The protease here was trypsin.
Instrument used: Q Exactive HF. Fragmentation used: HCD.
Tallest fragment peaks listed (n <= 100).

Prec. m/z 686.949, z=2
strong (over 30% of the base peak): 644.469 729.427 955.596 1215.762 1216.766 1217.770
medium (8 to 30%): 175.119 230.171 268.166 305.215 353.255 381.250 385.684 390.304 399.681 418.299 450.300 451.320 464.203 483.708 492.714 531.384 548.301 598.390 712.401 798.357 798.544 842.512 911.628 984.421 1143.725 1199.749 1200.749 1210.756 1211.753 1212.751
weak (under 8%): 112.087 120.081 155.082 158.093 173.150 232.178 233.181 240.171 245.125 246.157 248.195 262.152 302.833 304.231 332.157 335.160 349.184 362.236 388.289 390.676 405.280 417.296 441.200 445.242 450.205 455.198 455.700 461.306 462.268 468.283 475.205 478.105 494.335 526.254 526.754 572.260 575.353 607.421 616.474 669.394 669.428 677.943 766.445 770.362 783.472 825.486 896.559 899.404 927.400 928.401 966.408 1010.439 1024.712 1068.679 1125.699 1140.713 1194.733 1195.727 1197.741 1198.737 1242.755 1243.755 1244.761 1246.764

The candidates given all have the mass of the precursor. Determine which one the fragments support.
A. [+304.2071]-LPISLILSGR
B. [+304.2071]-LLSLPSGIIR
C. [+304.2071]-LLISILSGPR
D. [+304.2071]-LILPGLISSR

Selected: D, [+304.2071]-LILPGLISSR. b and y ions matched in the spectrum: 3 for A, 5 for B, 7 for C and 14 for D.

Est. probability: 0.99
Fragment assignments: 175.119: y1 | 262.152: y2 | 349.184: y3 | 462.268: y4 | 575.353: y5 | 729.427: y7 | 842.512: y8 | 955.596: y9 | 418.299: b1 | 531.384: b2 | 644.469: b3 | 798.544: b5 | 911.628: b6 | 1024.712: b7 | 158.093: y1-NH3 | 245.125: y2-NH3 | 332.157: y3-NH3 | 445.242: y4-NH3 | 712.401: y7-NH3 | 825.486: y8-NH3 | 390.304: a1 | 616.474: a3 | 677.943: parent-H2O^2 | 268.166: internal LPG | 381.250: internal ILPG | 468.283: internal PGLIS | 112.087: immonium R-NH3 | 305.215: tag ion